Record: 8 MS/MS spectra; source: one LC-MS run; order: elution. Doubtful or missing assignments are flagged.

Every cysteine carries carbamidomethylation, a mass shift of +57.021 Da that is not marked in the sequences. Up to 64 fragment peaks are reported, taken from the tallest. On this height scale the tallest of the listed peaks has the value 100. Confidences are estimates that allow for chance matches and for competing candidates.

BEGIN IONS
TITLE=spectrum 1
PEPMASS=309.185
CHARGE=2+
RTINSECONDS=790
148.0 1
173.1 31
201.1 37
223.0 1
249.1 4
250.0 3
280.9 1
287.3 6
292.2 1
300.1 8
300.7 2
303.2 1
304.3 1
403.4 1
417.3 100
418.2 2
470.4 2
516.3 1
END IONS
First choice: no reliable match
Observed mass: 616.355 Da

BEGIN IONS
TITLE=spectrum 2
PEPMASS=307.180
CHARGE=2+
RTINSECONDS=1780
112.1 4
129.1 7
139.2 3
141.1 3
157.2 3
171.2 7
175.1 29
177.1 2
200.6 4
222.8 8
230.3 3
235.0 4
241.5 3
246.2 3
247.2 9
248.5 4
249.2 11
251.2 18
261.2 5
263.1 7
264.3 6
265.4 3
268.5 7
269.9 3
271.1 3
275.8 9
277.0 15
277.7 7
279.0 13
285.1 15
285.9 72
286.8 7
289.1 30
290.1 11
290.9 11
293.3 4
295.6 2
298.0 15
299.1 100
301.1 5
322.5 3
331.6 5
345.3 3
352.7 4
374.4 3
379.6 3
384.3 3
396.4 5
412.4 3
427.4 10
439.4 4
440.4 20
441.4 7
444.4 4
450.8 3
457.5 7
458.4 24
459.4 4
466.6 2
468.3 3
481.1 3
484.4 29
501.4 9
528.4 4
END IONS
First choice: no reliable match
Observed mass: 612.345 Da

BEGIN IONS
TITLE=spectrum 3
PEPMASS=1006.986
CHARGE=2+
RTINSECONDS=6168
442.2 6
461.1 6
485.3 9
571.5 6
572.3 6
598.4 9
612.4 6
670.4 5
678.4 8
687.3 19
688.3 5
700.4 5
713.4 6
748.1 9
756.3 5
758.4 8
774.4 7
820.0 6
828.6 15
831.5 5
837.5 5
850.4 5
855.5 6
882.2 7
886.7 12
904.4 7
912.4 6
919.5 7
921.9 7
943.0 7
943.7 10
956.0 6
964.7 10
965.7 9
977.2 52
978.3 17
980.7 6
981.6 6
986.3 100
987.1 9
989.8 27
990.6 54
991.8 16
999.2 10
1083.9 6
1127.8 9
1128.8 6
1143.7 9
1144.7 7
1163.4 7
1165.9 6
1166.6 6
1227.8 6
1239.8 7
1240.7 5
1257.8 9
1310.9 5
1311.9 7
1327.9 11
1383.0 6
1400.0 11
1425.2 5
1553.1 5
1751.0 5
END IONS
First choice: no confident match
Observed mass: 2011.957 Da

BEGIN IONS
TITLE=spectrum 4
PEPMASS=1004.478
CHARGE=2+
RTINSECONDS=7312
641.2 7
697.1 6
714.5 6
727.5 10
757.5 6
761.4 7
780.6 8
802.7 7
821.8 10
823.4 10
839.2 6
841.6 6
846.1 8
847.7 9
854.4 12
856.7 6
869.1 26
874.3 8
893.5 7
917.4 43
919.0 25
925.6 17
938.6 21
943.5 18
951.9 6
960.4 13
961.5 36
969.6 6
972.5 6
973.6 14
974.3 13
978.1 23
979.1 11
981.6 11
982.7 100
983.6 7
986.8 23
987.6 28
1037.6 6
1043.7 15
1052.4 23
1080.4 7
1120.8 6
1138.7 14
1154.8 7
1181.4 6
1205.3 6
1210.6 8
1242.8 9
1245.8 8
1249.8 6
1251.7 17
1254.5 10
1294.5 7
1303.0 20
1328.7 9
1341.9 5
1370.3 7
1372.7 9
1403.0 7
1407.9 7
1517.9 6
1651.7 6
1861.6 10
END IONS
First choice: no confident match
Observed mass: 2006.941 Da

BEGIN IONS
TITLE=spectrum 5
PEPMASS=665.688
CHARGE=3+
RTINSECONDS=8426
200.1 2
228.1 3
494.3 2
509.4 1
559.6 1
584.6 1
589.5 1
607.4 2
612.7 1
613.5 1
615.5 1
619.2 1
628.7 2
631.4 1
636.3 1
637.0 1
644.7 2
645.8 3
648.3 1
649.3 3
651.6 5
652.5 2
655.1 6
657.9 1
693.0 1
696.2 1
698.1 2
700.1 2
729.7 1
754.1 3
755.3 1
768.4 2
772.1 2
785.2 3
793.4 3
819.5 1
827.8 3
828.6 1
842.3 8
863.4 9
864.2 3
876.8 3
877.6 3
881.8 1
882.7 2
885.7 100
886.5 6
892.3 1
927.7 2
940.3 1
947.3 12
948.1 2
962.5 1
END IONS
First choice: unassigned
Observed mass: 1994.042 Da

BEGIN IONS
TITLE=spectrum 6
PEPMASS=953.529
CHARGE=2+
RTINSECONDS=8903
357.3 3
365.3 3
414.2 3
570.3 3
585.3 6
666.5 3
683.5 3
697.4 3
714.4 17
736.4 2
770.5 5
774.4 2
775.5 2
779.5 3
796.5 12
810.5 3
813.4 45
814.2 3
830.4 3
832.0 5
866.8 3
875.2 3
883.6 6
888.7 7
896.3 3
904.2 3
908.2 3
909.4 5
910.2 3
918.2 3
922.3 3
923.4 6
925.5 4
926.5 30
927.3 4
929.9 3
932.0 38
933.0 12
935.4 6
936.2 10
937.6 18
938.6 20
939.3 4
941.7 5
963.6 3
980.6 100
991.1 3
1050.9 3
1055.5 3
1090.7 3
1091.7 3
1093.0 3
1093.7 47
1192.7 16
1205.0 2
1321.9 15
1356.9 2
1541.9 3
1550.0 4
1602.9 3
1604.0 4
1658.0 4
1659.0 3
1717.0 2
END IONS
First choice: unassigned
Observed mass: 1905.043 Da

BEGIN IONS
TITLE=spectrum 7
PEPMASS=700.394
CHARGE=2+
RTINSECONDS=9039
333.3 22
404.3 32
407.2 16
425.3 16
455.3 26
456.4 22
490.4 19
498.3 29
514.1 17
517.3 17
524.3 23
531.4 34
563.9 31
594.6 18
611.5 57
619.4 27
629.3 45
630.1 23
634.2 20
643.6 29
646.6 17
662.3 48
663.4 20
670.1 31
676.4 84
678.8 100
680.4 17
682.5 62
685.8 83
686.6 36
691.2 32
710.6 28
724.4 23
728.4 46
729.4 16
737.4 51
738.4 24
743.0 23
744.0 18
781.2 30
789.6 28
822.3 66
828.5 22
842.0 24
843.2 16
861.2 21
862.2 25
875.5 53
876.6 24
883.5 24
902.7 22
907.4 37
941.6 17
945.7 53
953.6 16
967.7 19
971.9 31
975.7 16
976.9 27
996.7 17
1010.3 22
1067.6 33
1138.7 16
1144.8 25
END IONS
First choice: none found
Observed mass: 1398.773 Da

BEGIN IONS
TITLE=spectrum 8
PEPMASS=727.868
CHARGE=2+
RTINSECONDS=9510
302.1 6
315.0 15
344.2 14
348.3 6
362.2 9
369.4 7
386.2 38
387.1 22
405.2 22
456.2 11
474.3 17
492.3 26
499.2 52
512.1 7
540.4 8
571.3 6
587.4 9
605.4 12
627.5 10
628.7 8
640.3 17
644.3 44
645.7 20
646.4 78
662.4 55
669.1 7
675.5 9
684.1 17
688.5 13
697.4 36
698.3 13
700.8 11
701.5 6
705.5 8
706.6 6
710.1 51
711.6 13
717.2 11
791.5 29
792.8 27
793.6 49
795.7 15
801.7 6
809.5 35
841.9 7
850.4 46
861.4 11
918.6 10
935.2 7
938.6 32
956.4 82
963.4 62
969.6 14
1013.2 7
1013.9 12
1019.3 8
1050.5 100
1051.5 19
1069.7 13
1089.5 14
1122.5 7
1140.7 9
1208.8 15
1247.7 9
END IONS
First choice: unidentified
Observed mass: 1453.721 Da

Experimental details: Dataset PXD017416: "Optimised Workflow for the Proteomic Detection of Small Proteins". Taxon: Bacillus subtilis subsp. subtilis str. 168. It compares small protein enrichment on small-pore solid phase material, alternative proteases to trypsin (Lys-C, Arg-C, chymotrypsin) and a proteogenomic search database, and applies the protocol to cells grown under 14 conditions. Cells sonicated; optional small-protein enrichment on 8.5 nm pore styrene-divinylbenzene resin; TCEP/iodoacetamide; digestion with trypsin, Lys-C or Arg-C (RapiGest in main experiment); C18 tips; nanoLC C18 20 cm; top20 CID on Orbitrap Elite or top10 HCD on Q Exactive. Peptides were generated by digestion with trypsin. These are CID spectra. Fragments were measured at unit resolution, so match them within 0.5 m/z.